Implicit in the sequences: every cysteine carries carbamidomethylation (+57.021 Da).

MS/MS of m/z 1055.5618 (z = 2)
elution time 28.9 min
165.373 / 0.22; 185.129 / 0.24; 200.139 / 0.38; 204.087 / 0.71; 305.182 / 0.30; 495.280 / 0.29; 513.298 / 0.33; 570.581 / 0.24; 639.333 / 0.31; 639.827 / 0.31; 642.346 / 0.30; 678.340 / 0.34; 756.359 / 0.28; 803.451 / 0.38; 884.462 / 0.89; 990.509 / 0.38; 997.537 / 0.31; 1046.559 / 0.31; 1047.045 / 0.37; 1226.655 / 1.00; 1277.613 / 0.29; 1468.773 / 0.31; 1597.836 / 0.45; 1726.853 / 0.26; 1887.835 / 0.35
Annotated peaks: b2 (185.129); y2-H2O (200.139); y3 (305.182); b5 (513.298); b6 (642.346); y7 (756.359); b8 (884.462); y18-NH3(2+) (990.509); y9 (997.537); prec-H2O(2+) (1046.559); prec-NH3(2+) (1047.045); b11 (1226.655); b13 (1468.773); b14 (1597.836); y15 (1726.853)
Best hit: LAAKEEELTQLKNEHASAK
Estimated confidence: very strong, 99%
PTMs: none; Calculated monoisotopic mass: 2109.1066 Da; Error: +1.2 ppm; Explained intensity: 64%; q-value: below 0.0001; Species: Dreissena polymorpha; Order not shown by the fragments: L1-A2, A3-K4, E7-L8, T9-Q10, H15-A16, S17-K19

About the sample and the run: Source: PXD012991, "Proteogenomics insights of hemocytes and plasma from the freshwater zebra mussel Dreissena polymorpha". Organism(s): Dreissena polymorpha. Proteins run briefly into SDS-PAGE, excised as a single band, trypsin digested; peptides analysed by LC-MS/MS on a Q Exactive HF. Protease for the digest: trypsin.